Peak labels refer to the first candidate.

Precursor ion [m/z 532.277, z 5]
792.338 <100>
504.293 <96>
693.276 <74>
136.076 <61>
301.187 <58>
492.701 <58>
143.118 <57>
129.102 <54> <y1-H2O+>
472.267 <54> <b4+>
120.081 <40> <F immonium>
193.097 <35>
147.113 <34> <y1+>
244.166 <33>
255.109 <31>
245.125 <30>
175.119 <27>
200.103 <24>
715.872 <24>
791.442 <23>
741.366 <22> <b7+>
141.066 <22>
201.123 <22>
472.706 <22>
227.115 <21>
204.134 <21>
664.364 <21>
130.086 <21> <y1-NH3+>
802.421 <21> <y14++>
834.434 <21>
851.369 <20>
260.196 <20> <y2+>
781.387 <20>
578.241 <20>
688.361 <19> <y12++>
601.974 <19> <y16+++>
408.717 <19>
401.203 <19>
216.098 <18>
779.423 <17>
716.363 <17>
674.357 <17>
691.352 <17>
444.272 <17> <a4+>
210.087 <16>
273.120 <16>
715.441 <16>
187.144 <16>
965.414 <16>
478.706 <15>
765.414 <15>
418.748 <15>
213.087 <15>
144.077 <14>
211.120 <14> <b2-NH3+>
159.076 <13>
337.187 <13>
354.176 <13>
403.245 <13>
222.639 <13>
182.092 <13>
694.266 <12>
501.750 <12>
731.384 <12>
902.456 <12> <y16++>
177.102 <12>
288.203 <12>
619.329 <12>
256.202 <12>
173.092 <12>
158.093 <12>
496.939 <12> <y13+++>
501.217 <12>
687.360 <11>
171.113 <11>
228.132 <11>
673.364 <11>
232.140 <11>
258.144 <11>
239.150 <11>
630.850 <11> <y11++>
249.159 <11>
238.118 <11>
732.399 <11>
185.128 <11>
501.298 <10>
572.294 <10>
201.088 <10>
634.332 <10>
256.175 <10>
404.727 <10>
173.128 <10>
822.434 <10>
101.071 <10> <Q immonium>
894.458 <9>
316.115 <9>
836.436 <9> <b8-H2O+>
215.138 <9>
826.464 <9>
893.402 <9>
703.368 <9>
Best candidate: ARPFPDGLAEDIDKGEVSSRQELK [high, 90%]
Modifications: none
Backbone bonds with an ion: 9 of 23
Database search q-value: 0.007
From protein: Elongation factor 2 (EEF2, A0A3Q2IB08)
Protein positions: 606-629
Protein's organism: Equus caballus
Observed mass: 2656.349 Da
Order taken from the database: A1-F4, P5-G7, A9-E10, K14-E22

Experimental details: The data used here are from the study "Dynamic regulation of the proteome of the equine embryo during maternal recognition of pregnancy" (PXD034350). Sample species: Equus caballus. The study examines how the proteome and transcriptome of the equine embryo change during maternal recognition of pregnancy. Embryos were collected by uterine flushing from mares on days 10 to 13 after ovulation, and proteins were compared mainly between small (≤5 mm) and large (≥7 mm) embryos. Conditions of this sample: material: embryo (conceptus). Protein cleavage by trypsin. Fragmentation was carried out by HCD, with Q Exactive HF as the instrument.